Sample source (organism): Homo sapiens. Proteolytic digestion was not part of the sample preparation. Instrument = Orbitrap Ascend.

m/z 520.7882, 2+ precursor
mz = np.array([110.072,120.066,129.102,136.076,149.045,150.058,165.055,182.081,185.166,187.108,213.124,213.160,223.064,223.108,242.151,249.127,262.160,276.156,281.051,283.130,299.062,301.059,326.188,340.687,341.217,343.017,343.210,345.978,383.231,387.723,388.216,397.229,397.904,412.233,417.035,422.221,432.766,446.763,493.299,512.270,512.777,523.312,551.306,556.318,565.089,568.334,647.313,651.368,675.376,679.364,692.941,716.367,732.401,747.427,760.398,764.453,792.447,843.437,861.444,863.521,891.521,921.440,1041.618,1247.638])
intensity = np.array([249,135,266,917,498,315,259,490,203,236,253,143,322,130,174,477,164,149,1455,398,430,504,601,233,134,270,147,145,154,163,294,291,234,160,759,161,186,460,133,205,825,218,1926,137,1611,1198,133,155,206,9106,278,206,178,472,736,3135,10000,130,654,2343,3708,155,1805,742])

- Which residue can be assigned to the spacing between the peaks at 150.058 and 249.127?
  Measured gap 99.069 versus residue mass 99.068: a match to valine (V).

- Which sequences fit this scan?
  VSRAHQLVM
Estimated probability: 0.99
Runners-up: -

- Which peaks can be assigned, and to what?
  110.07 H immonium | 150.06 y1 | 185.17 internal LV-CO | 187.11 b2 | 213.16 internal LV | 242.15 internal QL | 249.13 y2 | 276.16 b5 2+ | 341.22 internal QLV | 343.21 b3 | 387.72 b7-H2O 2+ | 388.22 b7-NH3 2+ | 512.27 precursor-NH3 2+ | 523.31 a5 | 551.31 b5 | 651.37 a6 | 679.36 b6 | 764.45 a7 | 792.45 b7 | 863.52 a8 | 891.52 b8

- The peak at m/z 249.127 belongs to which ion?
  m/z 249.127 = y2; the last 2 residues (VM), charge 1+.

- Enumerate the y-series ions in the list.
  y1 and y2.

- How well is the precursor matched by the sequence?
  Theory gives m/z 520.7871; the error is then +2.1 ppm.